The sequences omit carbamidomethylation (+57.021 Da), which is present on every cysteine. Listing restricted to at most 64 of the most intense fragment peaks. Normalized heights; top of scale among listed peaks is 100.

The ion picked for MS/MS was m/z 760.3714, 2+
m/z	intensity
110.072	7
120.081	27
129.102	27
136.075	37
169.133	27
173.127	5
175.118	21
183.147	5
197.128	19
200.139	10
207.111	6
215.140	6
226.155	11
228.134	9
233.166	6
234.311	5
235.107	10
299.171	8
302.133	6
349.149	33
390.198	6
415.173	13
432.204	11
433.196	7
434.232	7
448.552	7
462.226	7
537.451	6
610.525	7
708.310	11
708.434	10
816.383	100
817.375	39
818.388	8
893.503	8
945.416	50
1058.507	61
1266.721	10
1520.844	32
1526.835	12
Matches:
* YANILEPWTPCR (confidence 99%)
Molecular formula: C69H102N18O19S | Theoretical neutral mass: 1518.7289 Da | Error: -0.5 ppm | Intensity explained: 54% | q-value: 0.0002 | Source protein: Uncharacterized protein LOC725881 (725881, A0A7M7H4Z2) | Protein positions: 111-122 | Protein's organism: Apis mellifera | Observed mass: 1518.728 Da | Stretches of unproven order: Y1-A2, P7-T9, P10-C11
Annotation: 136.075 = imm. Y, 175.118 = y(1)+, 200.139 = int NI-CO, 207.111 = a(2)+, 228.134 = int NI, 235.107 = b(2)+, 299.171 = int ANI, 349.149 = b(3)+, 415.173 = y(3)-NH3+, 432.204 = y(3)+, 462.226 = b(4)+, 816.383 = y(6)+, 945.416 = y(7)+, 1058.507 = y(8)+

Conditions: The sample derives from Apis mellifera. Enzymatic digestion was performed using trypsin. Source instrument: Q Exactive.